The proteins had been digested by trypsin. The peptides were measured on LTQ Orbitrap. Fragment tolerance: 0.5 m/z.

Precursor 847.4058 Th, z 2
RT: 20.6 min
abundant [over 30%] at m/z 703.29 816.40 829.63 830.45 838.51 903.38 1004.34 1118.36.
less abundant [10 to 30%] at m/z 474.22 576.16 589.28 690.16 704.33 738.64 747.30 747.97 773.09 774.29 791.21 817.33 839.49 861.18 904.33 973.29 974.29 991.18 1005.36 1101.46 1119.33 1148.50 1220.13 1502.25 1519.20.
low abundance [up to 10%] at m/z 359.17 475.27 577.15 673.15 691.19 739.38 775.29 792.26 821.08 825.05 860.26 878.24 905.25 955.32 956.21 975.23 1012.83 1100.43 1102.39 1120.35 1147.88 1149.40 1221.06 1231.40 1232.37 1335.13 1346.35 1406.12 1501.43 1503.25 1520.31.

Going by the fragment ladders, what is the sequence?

With a charge of 2+, the precursor at m/z 847.4058 amounts to 1692.797 Da as a neutral molecule.

y ladder, read from the C-terminal end, beginning with water plus a proton (19.018):
y(n) 359.17: +340.15 = a gap, not read here
y(n) 474.22: +115.05 = D
y(n) 589.28: +115.06 = D
y(n) 703.29: +114.01 = N
y(n) 816.40: +113.11 = L/I
y(n) 903.38: +86.98 = S
y(n) 1004.34: +100.96 = T
y(n) 1118.36: +114.02 = N
y(n) 1231.40: +113.04 = L/I
y(n) 1346.35: +114.95 = D
Last y ion to MH+: 347.45 = a gap, not read here

b series, reading in from the N-terminus, initial value a proton (1.007):
b(n) 576.16: +575.15 = a gap, not read here
b(n) 690.16: +114.00 = N
b(n) 791.21: +101.05 = T
b(n) 878.24: +87.03 = S
b(n) 991.18: +112.94 = L/I

The steps fix <347.45>DLNTSLNDD<340.15>, where a mass stands for residues that they leave open. L stands for leucine or isoleucine, which have the same mass.

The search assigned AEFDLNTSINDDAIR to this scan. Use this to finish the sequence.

The gap of 347.45 is AEF, calculated 347.148.
The gap of 340.15 is AIR, calculated 340.222.
The peptide's calculated mass is 1692.795 Da.

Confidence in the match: 99%
Peak identities: 359.17: y3+; 474.22: y4+; 475.27: y4+ M+1; 576.16: b5+; 577.15: b5+ M+1; 589.28: y5+; 673.15: b6-NH3+; 690.16: b6+; 691.19: b6+ M+1; 703.29: y6+; 704.33: y6+ M+1; 747.30: y13++; 773.09: b7-H2O+; 774.29: b7-NH3+; 775.29: b7-NH3+ M+1; 791.21: b7+; 792.26: b7+ M+1; 816.40: y7+; 817.33: y7+ M+1; 838.51: p-H2O++; 860.26: b8-H2O+; 861.18: b8-NH3+; 878.24: b8+; 903.38: y8+; 904.33: y8+ M+1; 973.29: b9-H2O+; 974.29: b9-NH3+; 975.23: b9-NH3+ M+1; 991.18: b9+; 1004.34: y9+; 1005.36: y9+ M+1; 1100.43: y10-H2O+; 1101.46: y10-NH3+; 1102.39: y10-NH3+ M+1; 1118.36: y10+; 1119.33: y10+ M+1; 1231.40: y11+; 1232.37: y11+ M+1; 1346.35: y12+; 1501.43: b14-H2O+